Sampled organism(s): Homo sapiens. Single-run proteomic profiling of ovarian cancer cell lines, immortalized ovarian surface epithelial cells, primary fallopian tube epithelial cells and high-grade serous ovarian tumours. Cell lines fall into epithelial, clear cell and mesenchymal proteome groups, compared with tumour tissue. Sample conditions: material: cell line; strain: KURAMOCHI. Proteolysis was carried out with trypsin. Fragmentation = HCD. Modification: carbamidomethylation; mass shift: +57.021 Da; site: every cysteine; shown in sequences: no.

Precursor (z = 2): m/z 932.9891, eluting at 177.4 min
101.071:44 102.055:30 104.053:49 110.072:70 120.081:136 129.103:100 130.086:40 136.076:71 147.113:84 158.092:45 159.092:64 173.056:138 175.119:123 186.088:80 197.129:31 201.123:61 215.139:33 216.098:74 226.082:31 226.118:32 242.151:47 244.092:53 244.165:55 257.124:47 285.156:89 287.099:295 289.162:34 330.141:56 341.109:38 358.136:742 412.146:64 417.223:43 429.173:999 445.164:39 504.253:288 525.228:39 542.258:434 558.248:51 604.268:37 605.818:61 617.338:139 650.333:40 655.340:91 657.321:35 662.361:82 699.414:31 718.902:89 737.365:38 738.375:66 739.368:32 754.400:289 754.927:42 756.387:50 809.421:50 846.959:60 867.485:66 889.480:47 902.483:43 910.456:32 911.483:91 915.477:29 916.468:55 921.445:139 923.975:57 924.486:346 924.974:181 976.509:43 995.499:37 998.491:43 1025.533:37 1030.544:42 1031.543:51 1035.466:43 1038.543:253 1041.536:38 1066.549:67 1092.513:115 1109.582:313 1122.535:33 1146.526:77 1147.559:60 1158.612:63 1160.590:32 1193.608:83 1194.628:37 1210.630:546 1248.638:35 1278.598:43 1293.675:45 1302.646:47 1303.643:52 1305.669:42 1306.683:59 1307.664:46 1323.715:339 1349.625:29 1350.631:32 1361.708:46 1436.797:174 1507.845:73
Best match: [+43.0058]-ENAALLTANGLHLSQNR
Estimated confidence: very strong
Mass error: +4.6 ppm
Bond coverage: 15 of 16
Source protein: Synaptopodin (SYNPO, Q8N3V7)
Location: 276-292
Taxon: Homo sapiens
Neutral mass: 1863.964 Da
Order not fixed by the main ion series: N9-G10
Annotation: 429.173 = b4+ | 358.136 = b3+ | 1210.630 = y11+ | 542.258 = b5+ | 1323.715 = y12+ | 1109.582 = y10+ | 287.099 = b2+ | 754.400 = y6+ | 504.253 = y4+ | 1038.543 = y9+ | 1436.797 = y13+ | 617.338 = y5+ | 173.056 = b1+ | 175.119 = y1+ | 655.340 = b6+ | 285.156 = NGL internal | 718.902 = y13++ | 1193.608 = y11-NH3+ | 662.361 = y12++ | 186.088 = NA internal | 216.098 = SQ internal | 1507.845 = y14+ | 110.072 = imm H | 867.485 = y7+ | 738.375 = b7-H2O+ | 412.146 = b4-NH3+ | 605.818 = y11++ | 201.123 = LS internal | 846.959 = y16++ | 1306.683 = y12-NH3+ | 923.975 = precursor-H2O++ | 330.141 = a3+ | 756.387 = b7+ | 809.421 = b8-H2O+ | 257.124 = NAA internal | 1361.708 = b13+ | 158.092 = y1-NH3+ | 101.071 = imm Q | 417.223 = y3+ | 998.491 = b10+ | 525.228 = b5-NH3+ | 341.109 = b3-NH3+ | 737.365 = y6-NH3+ | 1248.638 = b12+ | 289.162 = y2+ | 215.139 = LT internal | 739.368 = b7-NH3+ | 197.129 = LT-H2O internal | 102.055 = imm E